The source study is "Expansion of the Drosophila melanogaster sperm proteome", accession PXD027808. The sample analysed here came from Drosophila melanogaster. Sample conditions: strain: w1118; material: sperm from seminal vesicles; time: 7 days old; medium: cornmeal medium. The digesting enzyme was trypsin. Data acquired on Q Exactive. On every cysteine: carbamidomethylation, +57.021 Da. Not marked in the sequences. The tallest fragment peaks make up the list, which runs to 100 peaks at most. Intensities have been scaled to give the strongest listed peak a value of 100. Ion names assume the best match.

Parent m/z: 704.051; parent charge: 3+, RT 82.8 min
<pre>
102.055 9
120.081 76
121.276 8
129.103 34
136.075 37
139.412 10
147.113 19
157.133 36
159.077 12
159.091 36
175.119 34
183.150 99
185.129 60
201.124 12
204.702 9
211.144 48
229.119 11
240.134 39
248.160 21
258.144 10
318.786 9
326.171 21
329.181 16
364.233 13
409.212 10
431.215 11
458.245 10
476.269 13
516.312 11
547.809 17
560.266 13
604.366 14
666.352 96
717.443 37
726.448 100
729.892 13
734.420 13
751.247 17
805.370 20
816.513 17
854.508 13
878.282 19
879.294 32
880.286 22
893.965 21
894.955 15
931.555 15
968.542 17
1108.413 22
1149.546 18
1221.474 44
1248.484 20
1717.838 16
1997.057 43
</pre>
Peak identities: 147.113 [y1 +K] | 248.160 [y2 +T] | 476.269 [y4 +VE] | 604.366 [y5 +K] | 717.443 [y6 +L] | 816.513 [y7 +V] | 931.555 [y8 +D] | 547.809 [y9²⁺ +Y] | 893.965 [y15²⁺] | 1997.057 [y17 +PI] | 666.352 [y17³⁺] | 211.144 [b2 +IP] | 129.103 [y1-H2O] | 183.150 [a2] | 326.171 [internal PID] | 431.215 [internal DTLT] | 102.055 [imm(E)] | 120.081 [imm(F)] | 136.075 [imm(Y)]
Likeliest peptide: IPIDTLTFDYDVLKVETK (prob. 0.99)
Bond coverage: 11 of 17; Protein's organism: Drosophila melanogaster; Measured neutral mass: 2109.131 Da; Residues the ladder does not order: D4-D9, V15-E16